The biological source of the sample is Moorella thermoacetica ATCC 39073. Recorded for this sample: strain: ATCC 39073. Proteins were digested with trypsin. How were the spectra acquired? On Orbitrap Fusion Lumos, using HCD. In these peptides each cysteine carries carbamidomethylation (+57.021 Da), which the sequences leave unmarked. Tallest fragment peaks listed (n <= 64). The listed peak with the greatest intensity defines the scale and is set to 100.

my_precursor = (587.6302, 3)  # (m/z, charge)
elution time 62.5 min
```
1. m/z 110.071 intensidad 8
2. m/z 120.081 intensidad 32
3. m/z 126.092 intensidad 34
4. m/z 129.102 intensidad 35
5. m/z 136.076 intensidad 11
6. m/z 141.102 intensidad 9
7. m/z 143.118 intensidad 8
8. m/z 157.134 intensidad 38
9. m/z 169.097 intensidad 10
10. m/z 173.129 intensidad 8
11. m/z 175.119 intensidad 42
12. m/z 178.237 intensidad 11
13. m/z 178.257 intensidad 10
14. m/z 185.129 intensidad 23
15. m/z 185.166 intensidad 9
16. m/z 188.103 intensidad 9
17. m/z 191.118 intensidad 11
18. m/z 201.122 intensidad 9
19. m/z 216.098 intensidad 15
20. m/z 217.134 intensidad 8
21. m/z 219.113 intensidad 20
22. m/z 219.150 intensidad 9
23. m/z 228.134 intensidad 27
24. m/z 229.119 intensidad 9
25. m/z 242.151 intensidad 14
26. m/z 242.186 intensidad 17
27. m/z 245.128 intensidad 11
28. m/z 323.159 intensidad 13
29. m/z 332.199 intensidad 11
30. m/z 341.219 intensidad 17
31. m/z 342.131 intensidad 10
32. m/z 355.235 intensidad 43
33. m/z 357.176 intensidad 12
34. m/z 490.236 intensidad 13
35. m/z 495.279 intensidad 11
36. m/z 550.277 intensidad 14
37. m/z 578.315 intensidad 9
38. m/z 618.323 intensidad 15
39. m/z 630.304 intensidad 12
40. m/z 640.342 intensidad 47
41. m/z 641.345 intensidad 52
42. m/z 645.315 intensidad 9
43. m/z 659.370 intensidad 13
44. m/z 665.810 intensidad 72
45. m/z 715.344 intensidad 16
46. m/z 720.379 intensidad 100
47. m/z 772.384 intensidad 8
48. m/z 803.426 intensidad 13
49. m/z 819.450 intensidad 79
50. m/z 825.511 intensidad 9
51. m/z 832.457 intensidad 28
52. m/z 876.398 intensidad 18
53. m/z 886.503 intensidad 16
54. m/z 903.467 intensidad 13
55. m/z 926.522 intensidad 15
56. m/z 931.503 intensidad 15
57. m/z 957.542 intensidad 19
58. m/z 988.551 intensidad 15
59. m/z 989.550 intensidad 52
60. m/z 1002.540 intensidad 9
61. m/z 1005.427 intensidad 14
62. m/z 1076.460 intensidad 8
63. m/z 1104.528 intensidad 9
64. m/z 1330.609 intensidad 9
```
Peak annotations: 876.398 -> y7, 1104.528 -> y9 +DI, 1330.609 -> y11 +PE, 665.810 -> y11²⁺, 715.344 -> y12²⁺ +V, 219.113 -> b2 +FA, 332.199 -> b3 +L, 772.384 -> b7, 129.102 -> y1-H2O, 191.118 -> a2, 120.081 -> immonium F
Proposed sequence: FALVPEDIGEEEREK
Posterior probability: 0.90
Mods: none
Formula: C77H121N19O28
Calculated mass: 1759.8628 Da
Explained intensity: 19%
Bond coverage: 6 of 14
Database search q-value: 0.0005
Residues whose order the peaks leave open: F1-A2, P5-E6, G9-K15